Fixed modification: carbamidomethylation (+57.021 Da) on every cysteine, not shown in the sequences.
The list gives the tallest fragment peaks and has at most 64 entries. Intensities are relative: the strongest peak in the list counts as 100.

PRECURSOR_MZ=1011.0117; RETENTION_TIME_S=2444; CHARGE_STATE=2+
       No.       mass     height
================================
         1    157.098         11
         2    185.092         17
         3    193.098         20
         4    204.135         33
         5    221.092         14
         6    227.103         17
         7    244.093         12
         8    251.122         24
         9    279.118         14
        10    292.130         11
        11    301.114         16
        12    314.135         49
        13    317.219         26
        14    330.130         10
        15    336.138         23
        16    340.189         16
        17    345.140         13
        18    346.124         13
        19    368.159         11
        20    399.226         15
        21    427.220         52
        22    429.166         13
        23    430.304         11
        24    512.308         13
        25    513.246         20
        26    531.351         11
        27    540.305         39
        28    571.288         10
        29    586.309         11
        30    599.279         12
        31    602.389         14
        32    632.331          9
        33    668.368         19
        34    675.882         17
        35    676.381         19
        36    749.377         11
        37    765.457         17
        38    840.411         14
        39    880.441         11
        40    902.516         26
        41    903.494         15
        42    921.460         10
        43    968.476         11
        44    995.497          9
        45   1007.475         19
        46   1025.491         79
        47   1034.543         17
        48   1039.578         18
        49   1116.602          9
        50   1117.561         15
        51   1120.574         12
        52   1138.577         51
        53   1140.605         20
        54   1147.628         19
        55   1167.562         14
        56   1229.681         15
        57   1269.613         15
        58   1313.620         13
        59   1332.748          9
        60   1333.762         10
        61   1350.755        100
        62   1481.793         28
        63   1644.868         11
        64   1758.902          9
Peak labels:
m/z 330.130: b3
m/z 632.331: y5
m/z 1116.602: y10
m/z 1229.681: y11
First choice: DDVYGEIINSAVILEENK
ID confidence: 60%
Neutral mass: 2020.009 Da
Likely also present: SPELIGAGDQGIMFGYATDETENYMPLTHHYATLLGK, charge 4, m/z 1010.98; its peaks: b2 185.092, y2 204.135, b3 314.135, y3 317.219, b4 427.220, y4 430.304, y5 531.351, b5 540.305, y6 602.389, b9 840.411, b11 1025.491, b12 1138.577, b13 1269.613, y12 1350.755, y13 1481.793, y15 1758.902

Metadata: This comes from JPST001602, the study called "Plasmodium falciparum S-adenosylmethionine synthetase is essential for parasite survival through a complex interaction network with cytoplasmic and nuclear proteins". Recorded for this sample: organism: Plasmodium falciparum; strain: NF54; extract: streptavidin pull-down of biotinylated proteins; method: nanoLC-MS/MS Orbitrap Exploris 480 DDA positive mode. Enzyme: trypsin. The technique used to fragment the peptides was HCD.